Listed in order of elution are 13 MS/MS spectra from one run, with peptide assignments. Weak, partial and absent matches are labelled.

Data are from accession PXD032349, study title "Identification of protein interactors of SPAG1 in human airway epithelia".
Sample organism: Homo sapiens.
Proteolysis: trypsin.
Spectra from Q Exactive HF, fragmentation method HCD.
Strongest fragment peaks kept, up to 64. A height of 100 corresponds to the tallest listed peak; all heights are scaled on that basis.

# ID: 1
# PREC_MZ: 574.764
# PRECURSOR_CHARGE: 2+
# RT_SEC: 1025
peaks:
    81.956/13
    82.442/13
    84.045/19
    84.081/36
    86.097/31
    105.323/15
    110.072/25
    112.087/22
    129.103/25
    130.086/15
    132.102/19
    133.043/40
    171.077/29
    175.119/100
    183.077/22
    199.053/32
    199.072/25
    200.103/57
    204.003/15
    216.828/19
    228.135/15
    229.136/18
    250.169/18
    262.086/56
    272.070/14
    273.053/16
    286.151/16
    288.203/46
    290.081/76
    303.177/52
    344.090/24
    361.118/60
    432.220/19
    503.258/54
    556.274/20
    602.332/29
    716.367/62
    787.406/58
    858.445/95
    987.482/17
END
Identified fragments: 175.119 = y1+, 303.177 = y2+, 432.220 = y3+, 503.258 = y4+, 602.332 = y5+, 716.367 = y6+, 787.406 = y7+, 858.445 = y8+, 987.482 = y9+, 290.081 = b2+, 361.118 = b3+, 286.151 = y2-NH3+, 272.070 = b2-H2O+, 133.043 = a1+, 262.086 = a2+, 84.045 = Imm-E-H2O, 112.087 = Imm-R-NH3
Best hit: C[Carbamidomethyl]EAANVAEQR selected as M+1 (confidence 99%)

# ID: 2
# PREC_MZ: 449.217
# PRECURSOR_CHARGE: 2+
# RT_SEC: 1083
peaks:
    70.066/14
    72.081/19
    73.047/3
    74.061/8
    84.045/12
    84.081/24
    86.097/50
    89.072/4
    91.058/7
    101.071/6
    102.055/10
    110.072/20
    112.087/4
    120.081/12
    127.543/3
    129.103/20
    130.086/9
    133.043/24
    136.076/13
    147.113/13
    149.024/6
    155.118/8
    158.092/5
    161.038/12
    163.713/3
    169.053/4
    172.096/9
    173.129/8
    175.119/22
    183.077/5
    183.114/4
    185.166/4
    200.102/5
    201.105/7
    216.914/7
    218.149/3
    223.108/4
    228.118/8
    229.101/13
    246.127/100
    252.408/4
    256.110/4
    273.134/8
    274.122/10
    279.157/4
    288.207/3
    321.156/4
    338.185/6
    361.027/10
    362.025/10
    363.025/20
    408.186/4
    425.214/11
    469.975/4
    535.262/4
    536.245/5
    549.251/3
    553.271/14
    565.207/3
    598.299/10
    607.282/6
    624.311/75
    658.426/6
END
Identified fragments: 175.119 = y1+, 338.185 = y2+, 425.214 = y3+, 553.271 = y4+, 624.311 = y5+, 274.122 = b2+, 158.092 = y1-NH3+, 321.156 = y2-NH3+, 408.186 = y3-NH3+, 535.262 = y4-H2O+, 536.245 = y4-NH3+, 607.282 = y5-NH3+, 256.110 = b2-H2O+, 133.043 = a1+, 246.127 = a2+, 200.102 = internal AQ, 84.045 = Imm-Q-NH3, 86.097 = Imm-L/I, 101.071 = Imm-Q, 112.087 = Imm-R-NH3, 136.076 = Imm-Y
Best hit: C[Carbamidomethyl]IAQSYR (confidence 99%)

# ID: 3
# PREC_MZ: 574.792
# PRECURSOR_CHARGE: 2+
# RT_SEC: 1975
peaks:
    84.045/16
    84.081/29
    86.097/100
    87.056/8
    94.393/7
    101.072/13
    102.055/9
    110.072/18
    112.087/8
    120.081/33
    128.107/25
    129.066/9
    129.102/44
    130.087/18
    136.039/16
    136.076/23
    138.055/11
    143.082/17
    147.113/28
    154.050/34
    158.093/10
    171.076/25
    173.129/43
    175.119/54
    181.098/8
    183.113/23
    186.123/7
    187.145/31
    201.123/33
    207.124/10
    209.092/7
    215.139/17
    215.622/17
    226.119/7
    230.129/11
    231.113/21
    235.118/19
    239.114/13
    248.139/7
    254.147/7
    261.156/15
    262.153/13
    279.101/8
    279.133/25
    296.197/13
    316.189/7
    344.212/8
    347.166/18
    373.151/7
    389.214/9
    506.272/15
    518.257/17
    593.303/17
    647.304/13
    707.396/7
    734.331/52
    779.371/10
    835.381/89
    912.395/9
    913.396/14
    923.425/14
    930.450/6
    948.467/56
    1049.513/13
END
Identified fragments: 175.119 = y1+, 389.214 = y3+, 518.257 = y4+, 647.304 = y5+, 734.331 = y6+, 835.381 = y7+, 948.467 = y8+, 1049.513 = y9+, 201.123 = b2+, 158.093 = y1-NH3+, 930.450 = y8-H2O+, 183.113 = b2-H2O+, 296.197 = b3-H2O+, 173.129 = a2+, 187.145 = internal TL-CO, 215.139 = internal TL, 316.189 = internal TLT, 84.045 = Imm-E-H2O, 86.097 = Imm-L/I, 102.055 = Imm-E, 112.087 = Imm-R-NH3
Best hit: VTLTSEEE[Methyl]AR (confidence 80%); VTLTSEE[Methyl]EAR (confidence 5%)
Same sequence; the site is what is uncertain.

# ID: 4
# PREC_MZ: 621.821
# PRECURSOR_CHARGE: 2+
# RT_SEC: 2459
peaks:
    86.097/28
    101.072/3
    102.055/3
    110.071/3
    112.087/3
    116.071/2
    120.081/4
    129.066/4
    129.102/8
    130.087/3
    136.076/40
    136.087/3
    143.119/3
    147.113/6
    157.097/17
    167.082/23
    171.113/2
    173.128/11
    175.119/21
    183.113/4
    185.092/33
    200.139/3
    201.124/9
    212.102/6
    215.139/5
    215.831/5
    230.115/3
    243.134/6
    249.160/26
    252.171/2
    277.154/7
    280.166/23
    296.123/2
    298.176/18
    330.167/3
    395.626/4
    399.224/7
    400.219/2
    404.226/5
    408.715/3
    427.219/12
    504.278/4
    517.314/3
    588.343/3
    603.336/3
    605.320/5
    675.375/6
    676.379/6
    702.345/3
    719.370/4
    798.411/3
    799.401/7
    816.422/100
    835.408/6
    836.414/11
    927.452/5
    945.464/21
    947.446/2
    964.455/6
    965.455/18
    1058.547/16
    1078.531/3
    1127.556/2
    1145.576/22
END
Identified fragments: 175.119 = y1+, 504.278 = y4+, 605.320 = y5+, 719.370 = y6+, 816.422 = y7+, 408.715 = y7++, 945.464 = y8+, 1058.547 = y9+, 1145.576 = y10+, 185.092 = b2+, 298.176 = b3+, 427.219 = b4+, 400.219 = y3-NH3+, 702.345 = y6-NH3+, 798.411 = y7-H2O+, 799.401 = y7-NH3+, 927.452 = y8-H2O+, 167.082 = b2-H2O+, 280.166 = b3-H2O+, 157.097 = a2+, 399.224 = a4+, 173.128 = internal SL-CO, 183.113 = internal SL-H2O, 201.124 = internal SL, 212.102 = internal PN, 215.139 = internal LE-CO, 243.134 = internal LE, 330.167 = internal SLE, 86.097 = Imm-L/I, 102.055 = Imm-E, 112.087 = Imm-R-NH3
Best hit: PSLEPNTSLER (confidence 99%)

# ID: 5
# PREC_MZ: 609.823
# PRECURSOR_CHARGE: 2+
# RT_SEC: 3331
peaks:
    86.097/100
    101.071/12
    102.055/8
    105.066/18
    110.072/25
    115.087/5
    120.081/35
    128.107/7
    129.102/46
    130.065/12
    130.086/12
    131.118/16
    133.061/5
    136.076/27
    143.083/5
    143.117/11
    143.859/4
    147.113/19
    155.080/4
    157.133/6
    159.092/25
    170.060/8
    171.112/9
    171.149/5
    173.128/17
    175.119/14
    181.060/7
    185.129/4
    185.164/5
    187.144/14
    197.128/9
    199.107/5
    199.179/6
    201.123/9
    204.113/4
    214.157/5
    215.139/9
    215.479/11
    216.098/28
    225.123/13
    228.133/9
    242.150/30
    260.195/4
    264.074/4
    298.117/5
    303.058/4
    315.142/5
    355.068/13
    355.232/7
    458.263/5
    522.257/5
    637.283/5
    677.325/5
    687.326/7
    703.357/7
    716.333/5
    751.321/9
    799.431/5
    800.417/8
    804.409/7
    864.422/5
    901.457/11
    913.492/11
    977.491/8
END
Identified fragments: 147.113 = y1+, 522.257 = y4+, 637.283 = y5+, 751.321 = y6+, 864.422 = y7+, 977.491 = y8+, 242.150 = b2+, 355.232 = b3+, 129.102 = y1-H2O+, 130.086 = y1-NH3+, 687.326 = y6-CH4SO+, 913.492 = y8-CH4SO+, 225.123 = b2-NH3+, 214.157 = a2+, 86.097 = Imm-L/I, 101.071 = Imm-Q
Best hit: IQLINN[Deamidated]M[Oxidation]LDK (confidence 95%)

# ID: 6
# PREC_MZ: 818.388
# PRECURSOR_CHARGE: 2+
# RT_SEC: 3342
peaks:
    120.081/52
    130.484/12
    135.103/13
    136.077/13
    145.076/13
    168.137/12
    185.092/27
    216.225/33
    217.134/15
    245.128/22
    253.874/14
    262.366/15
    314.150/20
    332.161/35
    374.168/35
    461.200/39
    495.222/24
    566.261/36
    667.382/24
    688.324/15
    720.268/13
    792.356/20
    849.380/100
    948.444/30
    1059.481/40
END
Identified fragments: 495.222 = y4+, 566.261 = y5+, 792.356 = y7+, 849.380 = y8+, 948.444 = y9+, 185.092 = b2+, 332.161 = b3+, 461.200 = b4+, 688.324 = b6+, 1059.481 = y10-NH3+, 314.150 = b3-H2O+, 217.134 = internal PF-CO, 245.128 = internal PF, 374.168 = internal PFE, 120.081 = Imm-F
Best hit: SPFEVQVGPEAGM[Dioxidation]QK (confidence 85%)

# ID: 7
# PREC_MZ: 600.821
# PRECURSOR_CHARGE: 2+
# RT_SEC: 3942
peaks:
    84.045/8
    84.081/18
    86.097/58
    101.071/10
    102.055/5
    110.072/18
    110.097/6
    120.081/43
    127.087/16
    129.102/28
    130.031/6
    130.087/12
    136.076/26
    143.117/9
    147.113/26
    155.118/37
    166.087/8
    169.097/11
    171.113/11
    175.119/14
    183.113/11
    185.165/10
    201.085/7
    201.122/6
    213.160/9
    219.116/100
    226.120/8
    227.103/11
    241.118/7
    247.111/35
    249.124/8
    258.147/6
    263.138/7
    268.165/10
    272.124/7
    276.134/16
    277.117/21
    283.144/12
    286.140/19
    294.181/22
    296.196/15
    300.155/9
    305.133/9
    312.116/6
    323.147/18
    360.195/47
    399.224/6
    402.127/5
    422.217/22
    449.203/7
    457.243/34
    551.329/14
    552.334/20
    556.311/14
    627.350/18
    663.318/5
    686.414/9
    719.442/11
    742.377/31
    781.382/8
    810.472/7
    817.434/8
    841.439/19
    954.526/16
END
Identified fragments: 147.113 = y1+, 294.181 = y2+, 457.243 = y3+, 556.311 = y4+, 627.350 = y5+, 742.377 = y6+, 841.439 = y7+, 954.526 = y8+, 247.111 = b2+, 360.195 = b3+, 129.102 = y1-H2O+, 130.087 = y1-NH3+, 183.113 = b2-CH4SO+, 296.196 = b3-CH4SO+, 219.116 = a2+, 143.117 = internal AV-CO, 171.113 = internal AV, 185.165 = internal VL-CO, 213.160 = internal VL, 263.138 = internal VY, 286.140 = internal VN[Deamidated]A, 399.224 = internal LVN[Deamidated]A, 449.203 = internal N[Deamidated]AVY, 84.081 = Imm-K-NH3, 86.097 = Imm-L/I, 120.081 = Imm-F, 136.076 = Imm-Y
Best hit: M[Oxidation]VLVN[Deamidated]AVYFK (confidence 99%)

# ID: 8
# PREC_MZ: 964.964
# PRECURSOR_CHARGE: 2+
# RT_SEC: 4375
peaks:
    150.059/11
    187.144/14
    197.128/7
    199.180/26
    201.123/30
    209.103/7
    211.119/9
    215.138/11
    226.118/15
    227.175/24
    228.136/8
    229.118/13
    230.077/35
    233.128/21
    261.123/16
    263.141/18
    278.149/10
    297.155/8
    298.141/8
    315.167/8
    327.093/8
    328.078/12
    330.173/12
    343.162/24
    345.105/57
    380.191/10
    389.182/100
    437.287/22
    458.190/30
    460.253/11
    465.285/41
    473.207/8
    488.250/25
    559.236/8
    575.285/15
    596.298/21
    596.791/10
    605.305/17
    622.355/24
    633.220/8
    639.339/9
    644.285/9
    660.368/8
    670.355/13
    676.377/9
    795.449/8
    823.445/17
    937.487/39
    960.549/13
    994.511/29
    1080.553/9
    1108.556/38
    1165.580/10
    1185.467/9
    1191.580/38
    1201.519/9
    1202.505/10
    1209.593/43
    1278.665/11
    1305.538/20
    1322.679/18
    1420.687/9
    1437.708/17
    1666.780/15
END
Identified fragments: 150.059 = y1+, 263.141 = y2+, 227.175 = b2+, 465.285 = b4+, 676.377 = b6+, 823.445 = b7+, 937.487 = b8+, 994.511 = b9+, 1108.556 = b10+, 1209.593 = b11+, 605.305 = b11++, 1322.679 = b12+, 1437.708 = b13+, 1666.780 = b15+, 1191.580 = b11-H2O+, 596.298 = b11-H2O++, 596.791 = b11-NH3++, 1420.687 = b13-NH3+, 199.180 = a2+, 437.287 = a4+, 795.449 = a7+, 1080.553 = a10+, 343.162 = internal LDN, 345.105 = internal DND, 458.190 = internal LDND
Best hit: IITHPNFNGNTLDNDIM (confidence 99%)

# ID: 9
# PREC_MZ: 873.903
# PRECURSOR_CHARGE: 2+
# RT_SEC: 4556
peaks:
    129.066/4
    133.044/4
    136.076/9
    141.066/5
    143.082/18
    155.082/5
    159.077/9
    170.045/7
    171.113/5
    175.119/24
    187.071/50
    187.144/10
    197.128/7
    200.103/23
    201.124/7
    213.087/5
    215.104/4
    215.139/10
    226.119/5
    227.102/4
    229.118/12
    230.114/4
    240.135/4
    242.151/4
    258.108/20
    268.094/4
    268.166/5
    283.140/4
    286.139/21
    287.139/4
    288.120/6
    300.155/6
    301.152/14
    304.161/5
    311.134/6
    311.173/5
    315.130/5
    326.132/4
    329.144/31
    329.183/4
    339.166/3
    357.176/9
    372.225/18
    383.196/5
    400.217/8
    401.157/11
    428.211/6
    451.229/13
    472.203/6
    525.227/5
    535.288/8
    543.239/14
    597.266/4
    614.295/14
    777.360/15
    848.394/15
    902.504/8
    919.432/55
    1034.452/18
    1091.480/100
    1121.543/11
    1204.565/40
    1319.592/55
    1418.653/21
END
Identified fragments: none
Best hit: unassigned

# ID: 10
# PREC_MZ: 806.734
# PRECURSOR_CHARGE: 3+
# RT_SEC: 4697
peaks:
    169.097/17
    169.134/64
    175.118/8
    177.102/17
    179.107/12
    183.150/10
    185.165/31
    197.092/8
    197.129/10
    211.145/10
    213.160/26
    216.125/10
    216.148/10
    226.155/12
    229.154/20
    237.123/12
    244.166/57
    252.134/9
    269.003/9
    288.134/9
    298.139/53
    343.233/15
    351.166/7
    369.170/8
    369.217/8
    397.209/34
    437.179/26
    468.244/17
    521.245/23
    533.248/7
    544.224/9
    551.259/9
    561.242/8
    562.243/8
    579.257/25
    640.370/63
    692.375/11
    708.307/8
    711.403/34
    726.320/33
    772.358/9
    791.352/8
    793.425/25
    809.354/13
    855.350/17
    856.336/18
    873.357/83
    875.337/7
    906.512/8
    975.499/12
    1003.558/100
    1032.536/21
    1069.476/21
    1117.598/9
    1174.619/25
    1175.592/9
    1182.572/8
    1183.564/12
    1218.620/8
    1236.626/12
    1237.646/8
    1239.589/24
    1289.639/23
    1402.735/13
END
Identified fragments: 244.166 = y2+, 343.233 = y3+, 640.370 = y6+, 711.403 = y7+, 1032.536 = y10+, 1236.626 = y12+, 579.257 = b5+, 726.320 = b6+, 873.357 = b7+, 437.179 = b7++, 1069.476 = b9+, 1182.572 = b10+, 1239.589 = b11+, 226.155 = y2-H2O+, 1218.620 = y12-H2O+, 252.134 = b2-H2O+, 561.242 = b5-H2O+, 708.307 = b6-H2O+, 809.354 = b7-CH4SO+, 855.350 = b7-H2O+, 856.336 = b7-NH3+, 1175.592 = b11-CH4SO+, 551.259 = a5+, 298.139 = internal PAE, 397.209 = internal PAEV
Best hit: [Acetyl]-LNDGHFM[Oxidation]PVLGFGTYAPAEVPK (confidence 90%)

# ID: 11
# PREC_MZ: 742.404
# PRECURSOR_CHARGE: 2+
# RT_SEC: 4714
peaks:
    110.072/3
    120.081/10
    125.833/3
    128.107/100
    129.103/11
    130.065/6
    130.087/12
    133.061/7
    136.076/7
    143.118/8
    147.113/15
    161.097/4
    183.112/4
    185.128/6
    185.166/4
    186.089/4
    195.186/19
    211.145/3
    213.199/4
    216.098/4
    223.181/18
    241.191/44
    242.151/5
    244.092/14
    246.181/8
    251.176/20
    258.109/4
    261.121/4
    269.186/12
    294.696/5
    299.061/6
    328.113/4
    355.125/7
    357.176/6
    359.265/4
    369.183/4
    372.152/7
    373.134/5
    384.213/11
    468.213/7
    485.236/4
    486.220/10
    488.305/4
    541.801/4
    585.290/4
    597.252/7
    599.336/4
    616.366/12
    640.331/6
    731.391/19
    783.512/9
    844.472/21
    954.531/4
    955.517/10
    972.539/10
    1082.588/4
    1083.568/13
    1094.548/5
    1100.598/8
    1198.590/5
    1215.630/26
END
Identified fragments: 147.113 = y1+, 246.181 = y2+, 359.265 = y3+, 488.305 = y4+, 616.366 = y5+, 731.391 = y6+, 844.472 = y7+, 972.539 = y8+, 1100.598 = y9+, 1215.630 = y10+, 269.186 = b2+, 384.213 = b3+, 640.331 = b5+, 129.103 = y1-H2O+, 130.087 = y1-NH3+, 599.336 = y5-NH3+, 954.531 = y8-H2O+, 955.517 = y8-NH3+, 1082.588 = y9-H2O+, 1083.568 = y9-NH3+, 541.801 = y9-H2O++, 1198.590 = y10-NH3+, 251.176 = b2-H2O+, 128.107 = a1+, 241.191 = a2+, 216.098 = internal DQ-CO, 242.151 = internal QL, 244.092 = internal DQ, 258.109 = internal QE, 355.125 = internal DQE-H2O, 357.176 = internal LDQ, 372.152 = internal DQQ, 373.134 = internal DQE, 485.236 = internal LDQQ, 486.220 = internal LDQE
Best hit: [Acetyl]-LLDQQLDQELVK (confidence 80%)

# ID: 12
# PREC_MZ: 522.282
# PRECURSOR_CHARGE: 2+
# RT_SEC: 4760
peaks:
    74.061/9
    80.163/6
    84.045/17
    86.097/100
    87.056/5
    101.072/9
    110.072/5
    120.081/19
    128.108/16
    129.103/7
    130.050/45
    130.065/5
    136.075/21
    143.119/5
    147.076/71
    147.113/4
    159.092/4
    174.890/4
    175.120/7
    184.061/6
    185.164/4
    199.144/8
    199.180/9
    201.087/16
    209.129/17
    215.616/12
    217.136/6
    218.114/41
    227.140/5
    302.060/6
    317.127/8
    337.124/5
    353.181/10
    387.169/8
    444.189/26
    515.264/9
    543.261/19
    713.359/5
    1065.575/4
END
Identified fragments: 147.076 = y1+, 218.114 = y2+, 227.140 = b2+, 387.169 = b3+, 444.189 = b4+, 543.261 = b5+, 713.359 = b7+, 130.050 = y1-NH3+, 201.087 = y2-NH3+, 209.129 = b2-H2O+, 128.108 = a1+, 199.144 = a2+, 515.264 = a5+, 317.127 = internal C[Carbamidomethyl]GV, 84.045 = Imm-Q-NH3, 86.097 = Imm-L/I, 101.072 = Imm-Q
Best hit: [Acetyl]-LAC[Carbamidomethyl]GVIGIAQ (confidence 85%)

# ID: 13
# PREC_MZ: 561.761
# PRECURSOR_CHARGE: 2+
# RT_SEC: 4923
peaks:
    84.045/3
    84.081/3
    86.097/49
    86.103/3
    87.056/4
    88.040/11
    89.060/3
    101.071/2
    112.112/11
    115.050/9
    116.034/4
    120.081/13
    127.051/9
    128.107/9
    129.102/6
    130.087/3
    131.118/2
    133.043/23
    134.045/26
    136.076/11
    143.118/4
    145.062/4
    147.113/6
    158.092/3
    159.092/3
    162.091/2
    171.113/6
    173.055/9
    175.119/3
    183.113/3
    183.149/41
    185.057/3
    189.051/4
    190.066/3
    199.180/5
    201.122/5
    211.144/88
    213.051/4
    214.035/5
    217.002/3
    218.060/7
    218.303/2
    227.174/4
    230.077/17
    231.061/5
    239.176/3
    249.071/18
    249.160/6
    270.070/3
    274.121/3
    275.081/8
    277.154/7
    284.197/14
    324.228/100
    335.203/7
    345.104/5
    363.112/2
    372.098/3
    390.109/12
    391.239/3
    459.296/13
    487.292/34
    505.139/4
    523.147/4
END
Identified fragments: 134.045 = y1+, 249.071 = y2+, 363.112 = y4+, 523.147 = y5+, 211.144 = b2+, 324.228 = b3+, 487.292 = b4+, 116.034 = y1-H2O+, 231.061 = y2-H2O+, 345.104 = y4-H2O+, 505.139 = y5-H2O+, 183.149 = a2+, 459.296 = a4+, 87.056 = internal GG-CO, 115.050 = internal GG, 145.062 = internal GD-CO, 173.055 = internal GD, 190.066 = internal C[Carbamidomethyl]G-CO, 199.180 = internal LL-CO, 218.060 = internal C[Carbamidomethyl]G, 227.174 = internal LL, 230.077 = internal GGD, 249.160 = internal LY-CO, 274.121 = internal LC[Carbamidomethyl], 275.081 = internal C[Carbamidomethyl]GG, 277.154 = internal LY, 390.109 = internal C[Carbamidomethyl]GGD, 86.097 = Imm-L/I, 88.040 = Imm-D, 133.043 = Imm-C(cam), 136.076 = Imm-Y
Best hit: [Delta:H(2)C(2)]-ALLYLC[Carbamidomethyl]GGDD (confidence 90%)